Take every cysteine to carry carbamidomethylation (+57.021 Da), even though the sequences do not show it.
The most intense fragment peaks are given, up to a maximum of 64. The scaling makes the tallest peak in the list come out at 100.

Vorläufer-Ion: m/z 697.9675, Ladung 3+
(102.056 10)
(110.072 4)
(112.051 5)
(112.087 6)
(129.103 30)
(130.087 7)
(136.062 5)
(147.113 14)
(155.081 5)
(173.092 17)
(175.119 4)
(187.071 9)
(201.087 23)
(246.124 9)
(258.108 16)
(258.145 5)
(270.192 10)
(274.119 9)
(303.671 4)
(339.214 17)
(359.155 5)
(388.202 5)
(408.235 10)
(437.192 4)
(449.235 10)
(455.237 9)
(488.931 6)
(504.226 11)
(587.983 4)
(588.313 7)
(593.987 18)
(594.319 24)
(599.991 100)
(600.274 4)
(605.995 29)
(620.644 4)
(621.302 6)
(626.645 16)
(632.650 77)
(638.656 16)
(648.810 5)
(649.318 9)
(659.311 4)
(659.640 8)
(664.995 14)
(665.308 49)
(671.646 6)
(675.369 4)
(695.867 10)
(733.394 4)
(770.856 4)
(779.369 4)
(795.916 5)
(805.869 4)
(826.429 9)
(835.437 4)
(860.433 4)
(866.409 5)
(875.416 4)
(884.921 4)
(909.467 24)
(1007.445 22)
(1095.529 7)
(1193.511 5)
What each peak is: none made
Top candidate: none found
Precursor neutral mass: 2090.881 Da

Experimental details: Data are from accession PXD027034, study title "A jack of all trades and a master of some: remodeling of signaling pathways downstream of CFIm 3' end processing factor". Sample: Homo sapiens. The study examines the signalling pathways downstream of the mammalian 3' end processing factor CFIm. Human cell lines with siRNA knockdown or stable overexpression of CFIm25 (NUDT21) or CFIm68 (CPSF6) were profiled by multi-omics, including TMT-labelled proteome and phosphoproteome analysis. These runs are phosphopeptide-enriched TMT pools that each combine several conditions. Conditions of this sample: material: cultured cells (cell line). Mass spectrometer: Q Exactive HF.